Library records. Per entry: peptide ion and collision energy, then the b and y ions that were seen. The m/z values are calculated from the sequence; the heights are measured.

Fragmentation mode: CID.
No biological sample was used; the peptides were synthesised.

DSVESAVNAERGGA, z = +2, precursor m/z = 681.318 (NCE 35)
203.066 1 b2
204.098 6 y3
302.135 5 b3
360.199 42 y4
387.199 1 y8²⁺
431.177 17 b4
466.233 1 y10²⁺
489.242 42 y5
518.209 8 b5
530.755 9 y11²⁺
560.279 37 y6
579.773 37 b11²⁺
580.289 45 y12²⁺
589.246 29 b6
608.284 34 b12²⁺
623.805 6 y13²⁺
636.794 100 b13²⁺
674.322 75 y7
688.315 12 b7
773.390 78 y8
802.358 13 b8
844.427 32 y9
873.395 31 b9
931.459 53 y10
1002.437 27 b10
1060.502 29 y11
1158.539 52 b11
1159.570 29 y12
1215.560 3 b12
1246.602 1 y13
1272.582 1 b13

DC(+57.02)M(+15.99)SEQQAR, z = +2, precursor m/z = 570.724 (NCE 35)
175.119 7 y1
246.156 33 y2
276.065 39 b2
316.162 9 y5²⁺
374.215 45 y3
423.100 15 b3
433.195 7 y7²⁺
502.273 50 y4
510.132 31 b4
513.211 79 y8²⁺
631.316 37 y5
639.175 22 b5
718.348 75 y6
767.233 14 b6
865.383 100 y7
895.292 41 b7
966.329 34 b8

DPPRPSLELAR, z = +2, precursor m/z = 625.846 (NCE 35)
175.119 1 y1
213.087 1 b2
246.156 1 y2
282.150 1 b5²⁺
301.187 1 y5²⁺
310.140 1 b3
359.240 1 y3
382.208 1 b7²⁺
393.229 1 y7²⁺
466.241 1 b4
471.280 1 y8²⁺
488.283 1 y4
563.294 1 b5
568.333 100 y10²⁺
601.367 1 y5
650.326 1 b6
688.399 1 y6
763.410 1 b7
785.452 1 y7
892.452 1 b8
941.553 1 y8
1005.536 1 b9
1038.605 1 y9
1076.573 1 b10

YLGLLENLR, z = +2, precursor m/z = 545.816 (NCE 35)
277.155 34 b2
288.203 3 y2
322.690 1 y5²⁺
334.176 22 b3
379.232 1 y6²⁺
402.246 14 y3
407.743 1 y7²⁺
447.260 25 b4
531.289 43 y4
560.344 17 b5
644.373 82 y5
689.387 5 b6
757.457 10 y6
803.430 1 b7
814.478 100 y7
916.514 2 b8
927.562 3 y8

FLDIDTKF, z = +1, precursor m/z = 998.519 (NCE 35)
294.181 3 y2
376.187 70 b3
395.229 41 y3
489.271 15 b4
510.256 25 y4
604.298 65 b5
623.340 35 y5
705.345 97 b6
738.367 31 y6
833.440 100 b7
851.451 26 y7